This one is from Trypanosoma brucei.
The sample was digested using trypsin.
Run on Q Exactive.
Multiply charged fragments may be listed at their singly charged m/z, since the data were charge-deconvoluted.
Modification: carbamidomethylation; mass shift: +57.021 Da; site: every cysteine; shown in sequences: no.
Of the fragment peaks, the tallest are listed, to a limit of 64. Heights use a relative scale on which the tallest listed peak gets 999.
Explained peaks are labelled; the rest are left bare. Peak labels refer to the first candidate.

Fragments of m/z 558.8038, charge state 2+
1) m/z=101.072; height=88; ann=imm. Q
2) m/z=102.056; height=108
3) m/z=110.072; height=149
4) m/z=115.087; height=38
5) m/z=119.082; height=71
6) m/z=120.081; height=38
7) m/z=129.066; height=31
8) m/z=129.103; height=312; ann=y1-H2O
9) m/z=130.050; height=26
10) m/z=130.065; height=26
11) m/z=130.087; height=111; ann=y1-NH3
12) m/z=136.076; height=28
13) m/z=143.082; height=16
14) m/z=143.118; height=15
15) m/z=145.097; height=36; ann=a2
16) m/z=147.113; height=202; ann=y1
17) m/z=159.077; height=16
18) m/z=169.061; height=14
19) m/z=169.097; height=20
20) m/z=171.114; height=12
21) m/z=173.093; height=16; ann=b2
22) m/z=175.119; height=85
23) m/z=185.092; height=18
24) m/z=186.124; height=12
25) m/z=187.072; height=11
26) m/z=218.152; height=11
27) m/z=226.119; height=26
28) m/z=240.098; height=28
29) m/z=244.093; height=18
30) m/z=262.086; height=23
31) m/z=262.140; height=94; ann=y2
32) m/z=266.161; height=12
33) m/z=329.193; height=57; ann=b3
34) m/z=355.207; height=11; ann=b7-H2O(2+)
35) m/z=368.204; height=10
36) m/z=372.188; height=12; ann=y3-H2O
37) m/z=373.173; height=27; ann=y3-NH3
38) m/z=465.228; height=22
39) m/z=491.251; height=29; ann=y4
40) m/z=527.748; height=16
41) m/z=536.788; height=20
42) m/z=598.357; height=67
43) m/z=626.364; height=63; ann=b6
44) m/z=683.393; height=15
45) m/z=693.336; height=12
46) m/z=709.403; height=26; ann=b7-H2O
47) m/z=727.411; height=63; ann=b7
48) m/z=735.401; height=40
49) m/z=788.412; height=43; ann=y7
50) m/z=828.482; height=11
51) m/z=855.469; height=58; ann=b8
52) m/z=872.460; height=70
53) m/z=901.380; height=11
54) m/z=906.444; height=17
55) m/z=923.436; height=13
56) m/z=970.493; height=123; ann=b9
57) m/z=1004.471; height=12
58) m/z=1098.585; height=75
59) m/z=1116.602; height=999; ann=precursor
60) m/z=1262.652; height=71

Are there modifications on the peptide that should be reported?
No reportable modification.

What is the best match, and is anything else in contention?
TARPSLTQDK
ID confidence: 99%
Other contenders: none